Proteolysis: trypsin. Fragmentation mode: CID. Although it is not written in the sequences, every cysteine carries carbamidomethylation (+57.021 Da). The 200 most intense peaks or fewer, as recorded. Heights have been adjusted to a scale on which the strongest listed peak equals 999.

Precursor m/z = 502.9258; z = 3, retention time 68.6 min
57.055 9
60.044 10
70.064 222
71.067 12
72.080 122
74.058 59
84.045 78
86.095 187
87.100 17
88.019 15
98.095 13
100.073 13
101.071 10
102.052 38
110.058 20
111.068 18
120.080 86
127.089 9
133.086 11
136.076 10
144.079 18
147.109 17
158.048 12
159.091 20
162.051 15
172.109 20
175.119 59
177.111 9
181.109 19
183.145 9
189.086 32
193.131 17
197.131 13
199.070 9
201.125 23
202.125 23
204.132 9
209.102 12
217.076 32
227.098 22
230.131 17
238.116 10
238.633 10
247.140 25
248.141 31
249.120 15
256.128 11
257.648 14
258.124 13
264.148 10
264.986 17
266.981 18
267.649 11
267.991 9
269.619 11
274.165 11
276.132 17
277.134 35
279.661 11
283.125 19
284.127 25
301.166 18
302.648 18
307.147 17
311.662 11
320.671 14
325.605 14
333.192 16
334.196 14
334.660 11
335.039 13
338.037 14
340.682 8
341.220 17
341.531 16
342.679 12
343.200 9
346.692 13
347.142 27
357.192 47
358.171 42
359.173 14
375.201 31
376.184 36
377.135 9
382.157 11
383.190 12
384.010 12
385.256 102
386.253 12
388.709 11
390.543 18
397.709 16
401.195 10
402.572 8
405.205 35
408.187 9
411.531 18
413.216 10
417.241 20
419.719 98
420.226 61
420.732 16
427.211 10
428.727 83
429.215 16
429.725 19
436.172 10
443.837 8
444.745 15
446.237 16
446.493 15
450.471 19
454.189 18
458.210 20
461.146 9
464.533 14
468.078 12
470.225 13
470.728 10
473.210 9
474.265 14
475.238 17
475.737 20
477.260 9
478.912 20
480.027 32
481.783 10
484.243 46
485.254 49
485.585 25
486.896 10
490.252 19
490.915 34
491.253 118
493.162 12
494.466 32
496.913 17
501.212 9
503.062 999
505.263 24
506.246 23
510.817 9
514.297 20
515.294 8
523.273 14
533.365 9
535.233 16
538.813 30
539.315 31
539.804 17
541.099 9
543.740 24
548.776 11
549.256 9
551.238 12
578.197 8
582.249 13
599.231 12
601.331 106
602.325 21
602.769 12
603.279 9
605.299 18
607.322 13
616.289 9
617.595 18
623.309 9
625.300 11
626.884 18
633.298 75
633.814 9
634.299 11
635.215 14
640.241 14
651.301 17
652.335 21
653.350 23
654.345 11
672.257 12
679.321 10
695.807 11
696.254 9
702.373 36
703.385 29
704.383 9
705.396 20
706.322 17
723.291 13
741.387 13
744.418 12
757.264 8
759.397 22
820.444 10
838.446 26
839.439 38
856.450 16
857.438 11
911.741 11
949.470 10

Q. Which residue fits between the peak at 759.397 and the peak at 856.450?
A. The peaks are 97.053 apart, matching proline (P) with residue mass 97.053.

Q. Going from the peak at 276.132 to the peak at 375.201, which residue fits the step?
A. The peaks are 99.069 apart, matching valine (V) with residue mass 99.068.

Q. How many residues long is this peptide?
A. It contains 13 residues.

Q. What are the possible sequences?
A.
- QFVFEPGTSEPLR - 99%

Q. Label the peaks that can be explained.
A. 60.044 is imm. S, 70.064 is imm. P, 71.067 is imm. P M+1, 72.080 is imm. V, 74.058 is imm. T, 84.045 is imm. E-H2O, 86.095 is imm. L/I, 87.100 is imm. L/I M+1, 101.071 is a1, 120.080 is imm. F, 175.119 is y1, 189.086 is int TS, 193.131 is y3^2, 238.116 is int PGT-H2O, 248.141 is a2, 256.128 is int PGT, 257.648 is y4^2, 258.124 is b2-H2O, 276.132 is b2, 301.166 is y5^2, 357.192 is b3-H2O, 358.171 is b3-NH3, 359.173 is b3-NH3 M+1, 375.201 is b3, 376.184 is int VFE, 385.256 is y3, 419.719 is y8-H2O^2, 428.727 is y8^2, 484.243 is y9-H2O^2, 496.913 is prec-H2O^3, 514.297 is y4, 601.331 is y5, 607.322 is y11-H2O^2, 633.298 is b5-H2O, 634.299 is b5-H2O M+1, 651.301 is b5, 702.373 is y6, 741.387 is y7-H2O, 759.397 is y7, 838.446 is y8-H2O, 856.450 is y8

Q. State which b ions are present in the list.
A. b2, b3 and b5.